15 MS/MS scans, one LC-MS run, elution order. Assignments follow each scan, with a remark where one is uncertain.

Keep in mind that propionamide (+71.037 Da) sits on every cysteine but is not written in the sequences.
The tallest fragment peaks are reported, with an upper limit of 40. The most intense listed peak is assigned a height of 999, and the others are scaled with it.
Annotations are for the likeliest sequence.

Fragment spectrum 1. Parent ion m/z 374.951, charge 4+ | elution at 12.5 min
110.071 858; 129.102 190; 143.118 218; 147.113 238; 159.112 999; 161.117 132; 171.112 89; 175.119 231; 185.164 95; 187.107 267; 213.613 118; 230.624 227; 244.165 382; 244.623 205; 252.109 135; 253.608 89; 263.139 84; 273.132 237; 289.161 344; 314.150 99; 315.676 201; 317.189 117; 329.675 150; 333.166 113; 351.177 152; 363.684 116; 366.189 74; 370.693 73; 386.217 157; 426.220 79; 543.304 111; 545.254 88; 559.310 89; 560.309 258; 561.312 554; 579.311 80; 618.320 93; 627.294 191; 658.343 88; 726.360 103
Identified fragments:
| m/z | ion |
|---|---|
| 175.119 | y1 +R |
| 289.161 | y3 +GG |
| 426.220 | y4 +H |
| 213.613 | y4(2+) |
| 627.294 | y6 +SN |
| 314.150 | y6(2+) |
| 726.360 | y7 +V |
| 363.684 | y7(2+) |
| 252.109 | b2 +HN |
| 351.177 | b3 +V |
| 244.623 | b4(2+) +H |
| 545.254 | b5 +G |
| 273.132 | b5(2+) |
| 658.343 | b6 +I |
| 329.675 | b6(2+) |
| 386.217 | b7(2+) +I |
| 333.166 | b3-H2O |
| 370.693 | prec-NH3(4+) |
| 143.118 | int GI-CO |
| 159.112 | int VS-CO |
| 171.112 | int GI |
| 187.107 | int VS |
| 110.071 | imm. H |
Matches:
- HNVHGIIVSNHGGR: 99%
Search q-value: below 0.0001

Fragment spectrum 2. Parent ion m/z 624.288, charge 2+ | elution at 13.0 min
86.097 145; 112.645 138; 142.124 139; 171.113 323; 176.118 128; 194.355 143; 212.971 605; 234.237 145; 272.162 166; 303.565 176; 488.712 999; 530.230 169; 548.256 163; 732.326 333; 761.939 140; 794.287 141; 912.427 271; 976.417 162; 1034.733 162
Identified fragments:
| m/z | ion |
|---|---|
| 732.326 | y6 |
| 976.417 | y8 +PM[Oxidation] |
| 488.712 | y8(2+) |
| 171.113 | b2 +VA |
| 272.162 | b3 +T |
Matches:
- VATPM[Oxidation]NAEENR: 90%
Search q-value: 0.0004

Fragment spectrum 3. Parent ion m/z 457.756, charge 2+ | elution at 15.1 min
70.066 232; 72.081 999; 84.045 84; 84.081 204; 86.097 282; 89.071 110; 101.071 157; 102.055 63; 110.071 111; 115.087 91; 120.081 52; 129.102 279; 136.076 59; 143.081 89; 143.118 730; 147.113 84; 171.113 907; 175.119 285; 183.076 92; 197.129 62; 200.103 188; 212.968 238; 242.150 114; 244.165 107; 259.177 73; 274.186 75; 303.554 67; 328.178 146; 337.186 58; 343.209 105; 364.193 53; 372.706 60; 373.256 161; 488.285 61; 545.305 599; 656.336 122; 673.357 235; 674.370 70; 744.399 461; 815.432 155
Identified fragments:
| m/z | ion |
|---|---|
| 175.119 | y1 +R |
| 274.186 | y2 +V |
| 373.256 | y3 +V |
| 488.285 | y4 +D |
| 545.305 | y5 +G |
| 673.357 | y6 +Q |
| 337.186 | y6(2+) |
| 744.399 | y7 +A |
| 372.706 | y7(2+) |
| 815.432 | y8 +A |
| 171.113 | b2 +VA |
| 242.150 | b3 +A |
| 656.336 | y6-NH3 |
| 328.178 | y6-H2O(2+) |
| 364.193 | y7-NH3(2+) |
| 143.118 | a2 |
| 115.087 | int AA-CO |
| 143.081 | int AA |
| 200.103 | int AQ |
| 72.081 | imm. V |
| 84.045 | imm. Q-NH3 |
| 101.071 | imm. Q |
Matches:
- VAAQGDVVR: 99%
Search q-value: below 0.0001

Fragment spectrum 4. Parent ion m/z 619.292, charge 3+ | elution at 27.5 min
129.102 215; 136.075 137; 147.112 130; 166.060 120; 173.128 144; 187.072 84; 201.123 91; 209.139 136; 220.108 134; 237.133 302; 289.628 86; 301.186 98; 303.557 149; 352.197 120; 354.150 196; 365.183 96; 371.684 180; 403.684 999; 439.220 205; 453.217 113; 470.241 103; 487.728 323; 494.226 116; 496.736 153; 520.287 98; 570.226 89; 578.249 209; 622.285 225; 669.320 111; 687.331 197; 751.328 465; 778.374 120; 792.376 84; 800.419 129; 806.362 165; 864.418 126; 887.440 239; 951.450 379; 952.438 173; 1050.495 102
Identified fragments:
| m/z | ion |
|---|---|
| 147.112 | y1 +K |
| 365.183 | y3 +M[Oxidation]A |
| 494.226 | y4 +E |
| 622.285 | y5 +Q |
| 751.328 | y6 +E |
| 864.418 | y7 +L |
| 951.450 | y8 +S |
| 237.133 | b2 +VH |
| 578.249 | b5 +M[Oxidation]GH |
| 289.628 | b5(2+) |
| 806.362 | b7 +LD |
| 403.684 | b7(2+) |
| 453.217 | b8(2+) +V |
| 496.736 | b9(2+) +S |
| 129.102 | y1-H2O |
| 201.123 | y2-NH3 |
| 301.186 | y3-CH4SO |
| 687.331 | y6-CH4SO |
| 887.440 | y8-CH4SO |
| 487.728 | b9-H2O(2+) |
| 209.139 | a2 |
Matches:
- VHM[Oxidation]GHLDVSLEQEM[Oxidation]AK: 99%
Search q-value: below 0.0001

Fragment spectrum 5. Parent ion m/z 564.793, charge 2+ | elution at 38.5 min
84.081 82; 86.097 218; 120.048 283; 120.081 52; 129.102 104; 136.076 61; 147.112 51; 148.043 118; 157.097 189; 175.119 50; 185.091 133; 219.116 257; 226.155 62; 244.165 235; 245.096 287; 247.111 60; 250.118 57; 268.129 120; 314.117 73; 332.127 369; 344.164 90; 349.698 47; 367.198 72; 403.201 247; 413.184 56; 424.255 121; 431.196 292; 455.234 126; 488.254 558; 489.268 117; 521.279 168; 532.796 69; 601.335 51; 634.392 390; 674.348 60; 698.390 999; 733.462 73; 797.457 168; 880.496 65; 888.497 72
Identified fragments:
| m/z | ion |
|---|---|
| 147.112 | y1 +K |
| 244.165 | y2 +P |
| 488.254 | y4 +PM[Oxidation] |
| 601.335 | y5 +L |
| 698.390 | y6 +P |
| 349.698 | y6(2+) |
| 797.457 | y7 +V |
| 521.279 | y9(2+) +PM[Oxidation] |
| 185.091 | b2 +SP |
| 332.127 | b3 +M[Oxidation] |
| 431.196 | b4 +V |
| 129.102 | y1-H2O |
| 226.155 | y2-H2O |
| 424.255 | y4-CH4SO |
| 634.392 | y6-CH4SO |
| 733.462 | y7-CH4SO |
| 880.496 | y8-CH4SO |
| 268.129 | b3-CH4SO |
| 314.117 | b3-H2O |
| 367.198 | b4-CH4SO |
| 413.184 | b4-H2O |
| 157.097 | a2 |
| 403.201 | a4 |
| 532.796 | prec-CH4SO(2+) |
| 219.116 | int M[Oxidation]V-CO |
| 245.096 | int PM[Oxidation] |
| 247.111 | int M[Oxidation]V |
| 344.164 | int PM[Oxidation]V |
| 455.234 | int PLPM[Oxidation] |
| 84.081 | imm. K-NH3 |
| 86.097 | imm. L/I |
Matches:
- SPM[Oxidation]VPLPM[Oxidation]PK: 99%
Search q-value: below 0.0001

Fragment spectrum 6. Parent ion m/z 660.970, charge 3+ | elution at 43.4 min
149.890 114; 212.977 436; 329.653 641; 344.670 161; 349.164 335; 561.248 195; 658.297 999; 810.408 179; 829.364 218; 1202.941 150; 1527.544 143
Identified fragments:
| m/z | ion |
|---|---|
| 349.164 | y2 +CR |
| 561.248 | y4 +PD |
| 658.297 | y5 +P |
| 329.653 | y5(2+) |
| 829.364 | y7 +GN |
Matches:
- IDSAATSTYELGNPPDCR: 60%

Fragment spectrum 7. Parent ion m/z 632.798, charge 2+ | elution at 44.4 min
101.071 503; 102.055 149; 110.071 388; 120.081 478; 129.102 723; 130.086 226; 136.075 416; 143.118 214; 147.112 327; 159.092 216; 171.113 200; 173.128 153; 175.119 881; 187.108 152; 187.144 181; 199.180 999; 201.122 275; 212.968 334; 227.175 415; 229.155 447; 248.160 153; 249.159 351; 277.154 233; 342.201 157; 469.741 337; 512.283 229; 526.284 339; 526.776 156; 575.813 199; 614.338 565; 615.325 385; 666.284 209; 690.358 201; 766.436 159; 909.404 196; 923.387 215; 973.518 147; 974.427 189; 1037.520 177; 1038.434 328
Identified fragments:
| m/z | ion |
|---|---|
| 147.112 | y1 +K |
| 666.284 | y5 |
| 923.387 | y7 +AW |
| 1038.434 | y8 +D |
| 227.175 | b2 +IL |
| 342.201 | b3 +D |
| 129.102 | y1-H2O |
| 130.086 | y1-NH3 |
| 199.180 | a2 |
| 102.055 | imm. E |
| 159.092 | imm. W |
Matches:
- ILDAWEM[Oxidation]NEK: 90%
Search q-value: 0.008

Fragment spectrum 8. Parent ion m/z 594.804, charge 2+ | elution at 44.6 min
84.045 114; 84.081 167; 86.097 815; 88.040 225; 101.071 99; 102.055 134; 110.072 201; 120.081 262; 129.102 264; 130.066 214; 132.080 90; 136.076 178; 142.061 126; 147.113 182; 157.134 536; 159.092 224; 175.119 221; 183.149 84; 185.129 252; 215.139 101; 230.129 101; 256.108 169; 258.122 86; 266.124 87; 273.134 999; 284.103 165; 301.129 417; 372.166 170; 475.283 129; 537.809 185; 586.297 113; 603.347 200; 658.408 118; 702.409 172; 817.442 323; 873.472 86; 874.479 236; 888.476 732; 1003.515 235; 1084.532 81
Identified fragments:
| m/z | ion |
|---|---|
| 147.113 | y1 +K |
| 475.283 | y4 +SQL |
| 603.347 | y5 +Q |
| 702.409 | y6 +V |
| 817.442 | y7 +D |
| 888.476 | y8 +A |
| 301.129 | b2 +NW |
| 372.166 | b3 +A |
| 129.102 | y1-H2O |
| 284.103 | b2-NH3 |
| 273.134 | a2 |
| 586.297 | prec-NH3(2+) |
| 230.129 | int WA-CO |
| 258.122 | int WA |
| 84.045 | imm. Q-NH3 |
| 84.081 | imm. K-NH3 |
| 86.097 | imm. L/I |
| 88.040 | imm. D |
| 101.071 | imm. Q |
| 159.092 | imm. W |
Matches:
- NWADVQSQLK: 99%
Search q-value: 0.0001

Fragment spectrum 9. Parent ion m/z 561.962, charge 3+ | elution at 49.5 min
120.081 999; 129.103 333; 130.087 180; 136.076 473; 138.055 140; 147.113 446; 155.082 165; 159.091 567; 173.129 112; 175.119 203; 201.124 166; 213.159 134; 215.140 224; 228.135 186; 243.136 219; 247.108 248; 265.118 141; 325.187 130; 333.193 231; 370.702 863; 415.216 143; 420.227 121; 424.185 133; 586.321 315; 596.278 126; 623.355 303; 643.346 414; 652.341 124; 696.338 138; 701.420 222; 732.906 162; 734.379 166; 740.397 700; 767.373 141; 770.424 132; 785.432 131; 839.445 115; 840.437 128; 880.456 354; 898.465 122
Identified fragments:
| m/z | ion |
|---|---|
| 147.113 | y1 +K |
| 586.321 | y6 |
| 643.346 | y7 +G |
| 740.397 | y8 +P |
| 370.702 | y8(2+) |
| 623.355 | b6 |
| 770.424 | b7 +F |
| 129.103 | y1-H2O |
| 130.087 | y1-NH3 |
| 415.216 | y4-NH3 |
| 839.445 | b8-H2O |
| 840.437 | b8-NH3 |
| 155.082 | int PG |
| 228.135 | int LN |
| 325.187 | int PLN |
| 424.185 | int PGPGD |
| 120.081 | imm. F |
Matches:
- APLNVQFSSPGPGDAVK: 90%
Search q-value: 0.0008

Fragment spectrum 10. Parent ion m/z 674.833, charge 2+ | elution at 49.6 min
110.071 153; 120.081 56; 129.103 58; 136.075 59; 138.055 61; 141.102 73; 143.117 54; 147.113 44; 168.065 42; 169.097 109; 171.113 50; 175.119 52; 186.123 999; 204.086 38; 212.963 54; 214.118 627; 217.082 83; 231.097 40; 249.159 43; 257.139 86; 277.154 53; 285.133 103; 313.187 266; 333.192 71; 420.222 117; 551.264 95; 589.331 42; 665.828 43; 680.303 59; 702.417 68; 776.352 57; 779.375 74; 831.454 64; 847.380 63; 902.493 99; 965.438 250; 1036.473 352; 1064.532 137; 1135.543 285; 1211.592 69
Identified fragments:
| m/z | ion |
|---|---|
| 147.113 | y1 +K |
| 333.192 | y2 +W |
| 420.222 | y3 +S |
| 551.264 | y4 +M |
| 680.303 | y5 +E |
| 779.375 | y6 +V |
| 965.438 | y8 +GE |
| 1036.473 | y9 +A |
| 1135.543 | y10 +V |
| 214.118 | b2 +NV |
| 313.187 | b3 +V |
| 129.103 | y1-H2O |
| 186.123 | a2 |
| 665.828 | prec-H2O(2+) |
| 143.117 | int VA-CO |
| 171.113 | int VA |
Matches:
- NVVAGEVEMSWK: 99%
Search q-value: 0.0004
Probable second peptide in the scan: TDTEAELDLVSR/2 at m/z 674.83, with y1 175.119, b2 217.082, y5 589.331, y6 702.417, y7 831.454, y8 902.493

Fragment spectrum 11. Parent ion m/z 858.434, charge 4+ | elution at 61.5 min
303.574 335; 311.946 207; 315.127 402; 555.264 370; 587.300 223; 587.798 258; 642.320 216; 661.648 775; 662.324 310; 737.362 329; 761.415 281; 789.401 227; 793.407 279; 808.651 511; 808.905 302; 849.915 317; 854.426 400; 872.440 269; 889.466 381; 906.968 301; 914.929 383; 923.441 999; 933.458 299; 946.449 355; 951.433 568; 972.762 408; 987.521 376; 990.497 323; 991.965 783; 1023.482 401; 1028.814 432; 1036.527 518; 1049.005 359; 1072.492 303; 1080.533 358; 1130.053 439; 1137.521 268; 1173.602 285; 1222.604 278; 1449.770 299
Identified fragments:
| m/z | ion |
|---|---|
| 761.415 | y7 |
| 889.466 | y8 +Q |
| 1036.527 | y9 +F |
| 1173.602 | y10 +H |
| 587.300 | y10(2+) |
| 923.441 | y17(2+) |
| 991.965 | y18(2+) +H |
| 661.648 | y18(3+) |
| 990.497 | y26(3+) |
| 315.127 | b3 +AEN |
| 946.449 | b8 |
| 555.264 | b9(2+) +Y |
| 1222.604 | b10 +L |
| 793.407 | b13(2+) +LIH |
| 872.440 | b15(2+) +GT |
| 933.458 | b24(3+) |
| 1028.814 | b27(3+) +SAQ |
| 914.929 | y17-NH3(2+) |
| 587.798 | y10(2+)+i |
Matches:
- AENFKQVEYLLIHGTADDNVHFQQSAQISK: 90%
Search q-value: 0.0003

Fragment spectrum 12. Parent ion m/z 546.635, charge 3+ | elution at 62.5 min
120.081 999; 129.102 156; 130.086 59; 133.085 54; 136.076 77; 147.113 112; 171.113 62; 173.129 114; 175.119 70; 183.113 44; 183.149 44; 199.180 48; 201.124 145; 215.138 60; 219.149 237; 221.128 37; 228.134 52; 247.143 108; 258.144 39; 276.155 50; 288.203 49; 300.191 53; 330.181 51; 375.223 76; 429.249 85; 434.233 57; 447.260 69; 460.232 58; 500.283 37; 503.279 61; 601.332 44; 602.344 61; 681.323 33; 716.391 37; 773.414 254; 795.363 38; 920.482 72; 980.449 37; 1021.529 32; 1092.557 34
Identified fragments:
| m/z | ion |
|---|---|
| 147.113 | y1 +K |
| 276.155 | y2 +E |
| 375.223 | y3 +V |
| 503.279 | y4 +Q |
| 602.344 | y5 +V |
| 716.391 | y6 +N |
| 773.414 | y7 +G |
| 920.482 | y8 +F |
| 1021.529 | y9 +T |
| 1092.557 | y10 +A |
| 247.143 | b2 +FV |
| 447.260 | b4 +TV |
| 129.102 | y1-H2O |
| 130.086 | y1-NH3 |
| 258.144 | y2-H2O |
| 330.181 | b3-H2O |
| 429.249 | b4-H2O |
| 219.149 | a2 |
| 171.113 | int VA |
| 173.129 | int VT-CO |
| 183.113 | int VT-H2O |
| 201.124 | int VT |
| 228.134 | int VQ |
| 300.191 | int VTV |
| 120.081 | imm. F |
Matches:
- FVTVVATFGNVQVEK: 99%
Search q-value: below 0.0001

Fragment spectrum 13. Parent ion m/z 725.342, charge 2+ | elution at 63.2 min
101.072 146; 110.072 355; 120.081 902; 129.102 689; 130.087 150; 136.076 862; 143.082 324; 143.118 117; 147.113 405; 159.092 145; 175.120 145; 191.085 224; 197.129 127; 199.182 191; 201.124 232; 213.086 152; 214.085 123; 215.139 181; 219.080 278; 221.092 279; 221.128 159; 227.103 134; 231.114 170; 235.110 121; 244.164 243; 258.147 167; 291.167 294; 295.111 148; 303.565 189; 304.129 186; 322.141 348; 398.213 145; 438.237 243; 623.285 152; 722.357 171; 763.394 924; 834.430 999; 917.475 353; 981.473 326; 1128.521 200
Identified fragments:
| m/z | ion |
|---|---|
| 147.113 | y1 +K |
| 291.167 | y3 +GS |
| 438.237 | y4 +F |
| 763.394 | y7 +PDL |
| 834.430 | y8 +A |
| 981.473 | y9 +M[Oxidation] |
| 1128.521 | y10 +F |
| 221.092 | b2 +YG |
| 322.141 | b3 +T |
| 129.102 | y1-H2O |
| 130.087 | y1-NH3 |
| 917.475 | y9-CH4SO |
| 304.129 | b3-H2O |
| 623.285 | b6-CH4SO |
| 191.085 | int M[Oxidation]A-CO |
| 213.086 | int PD |
| 219.080 | int M[Oxidation]A |
| 295.111 | int FM[Oxidation] |
| 120.081 | imm. F |
| 136.076 | imm. Y |
Matches:
- YGTFM[Oxidation]APDLFGSK: 99%
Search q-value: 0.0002

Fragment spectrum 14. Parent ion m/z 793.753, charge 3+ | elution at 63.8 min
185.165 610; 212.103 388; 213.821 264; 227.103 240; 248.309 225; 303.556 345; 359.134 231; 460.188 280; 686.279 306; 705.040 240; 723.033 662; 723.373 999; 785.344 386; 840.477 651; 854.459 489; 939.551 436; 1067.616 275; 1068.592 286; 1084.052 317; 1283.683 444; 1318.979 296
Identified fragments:
| m/z | ion |
|---|---|
| 840.477 | y7 |
| 939.551 | y8 +V |
| 1067.616 | y9 +Q |
| 1283.683 | y11 +SE |
| 854.459 | y15(2+) |
| 1084.052 | y19(2+) |
| 723.033 | y19(3+) |
| 185.165 | a2 |
| 460.188 | int PNM[Oxidation]T |
| 686.279 | int PNM[Oxidation]TPE |
| 723.373 | y19(3+)+i |
Matches:
- LVPNM[Oxidation]TPEVVSEQVTSYLTKK: 90%
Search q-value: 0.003

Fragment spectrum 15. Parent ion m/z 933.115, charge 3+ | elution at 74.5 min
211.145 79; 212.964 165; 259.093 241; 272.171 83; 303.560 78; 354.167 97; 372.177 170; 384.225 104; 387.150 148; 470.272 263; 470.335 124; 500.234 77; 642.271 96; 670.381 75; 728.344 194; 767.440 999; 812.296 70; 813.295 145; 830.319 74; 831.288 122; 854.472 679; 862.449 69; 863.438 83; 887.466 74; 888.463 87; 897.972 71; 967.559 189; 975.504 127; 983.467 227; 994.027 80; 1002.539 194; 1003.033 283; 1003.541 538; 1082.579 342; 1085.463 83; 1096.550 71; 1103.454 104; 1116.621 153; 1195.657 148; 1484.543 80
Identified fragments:
| m/z | ion |
|---|---|
| 272.171 | y2 +PR |
| 470.272 | y4 +PT |
| 670.381 | y6 +SL |
| 767.440 | y7 +P |
| 384.225 | y7(2+) |
| 854.472 | y8 +S |
| 967.559 | y9 +L |
| 1082.579 | y10 +D |
| 1195.657 | y11 +L |
| 975.504 | y19(2+) |
| 1103.454 | b11 |
| 830.319 | b8-H2O |
| 831.288 | b8-NH3 |
| 211.145 | int LP |
| 387.150 | int PSSD |
| 500.234 | int PSSDL |
Matches:
- EDANTTSEPSAPSSDLLDLSPSLPTPR: 90%
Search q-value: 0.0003

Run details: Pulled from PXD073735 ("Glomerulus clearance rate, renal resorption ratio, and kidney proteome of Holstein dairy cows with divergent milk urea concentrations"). The sample comes from Bos taurus. Conditions of this sample: strain: German Holstein; material: kidney cortex and medulla; medium: total mixed ration, 15% crude protein. The protein sample was treated with trypsin for digestion. These spectra were measured on Q Exactive HF.